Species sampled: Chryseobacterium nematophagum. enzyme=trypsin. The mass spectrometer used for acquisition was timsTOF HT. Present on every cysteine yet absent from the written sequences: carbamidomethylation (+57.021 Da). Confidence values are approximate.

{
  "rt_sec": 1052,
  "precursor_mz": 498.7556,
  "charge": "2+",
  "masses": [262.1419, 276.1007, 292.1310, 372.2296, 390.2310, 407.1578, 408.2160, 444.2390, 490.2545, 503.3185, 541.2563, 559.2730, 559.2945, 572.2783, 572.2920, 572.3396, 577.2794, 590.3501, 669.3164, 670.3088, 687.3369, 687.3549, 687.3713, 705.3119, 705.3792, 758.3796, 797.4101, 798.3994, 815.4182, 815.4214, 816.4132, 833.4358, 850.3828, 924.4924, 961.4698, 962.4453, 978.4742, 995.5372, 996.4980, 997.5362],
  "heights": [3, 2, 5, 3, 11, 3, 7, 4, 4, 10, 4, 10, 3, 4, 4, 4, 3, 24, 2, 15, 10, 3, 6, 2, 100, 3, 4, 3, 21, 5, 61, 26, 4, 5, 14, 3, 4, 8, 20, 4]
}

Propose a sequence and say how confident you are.
1. YQDSLKDK, confident, 99%

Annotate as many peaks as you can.
262.1419 (y2); 390.2310 (y3); 503.3185 (y4); 590.3501 (y5); 705.3792 (y6); 833.4358 (y7); 292.1310 (b2); 407.1578 (b3); 850.3828 (b7); 372.2296 (y3-H2O); 572.3396 (y5-H2O); 687.3713 (y6-H2O); 815.4214 (y7-H2O); 816.4132 (y7-NH3); 408.2160 (y7-H2O++); 996.4980 (precursor)

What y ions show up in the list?
y2, y3, y4, y5, y6 and y7.

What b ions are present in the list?
b2, b3 and b7.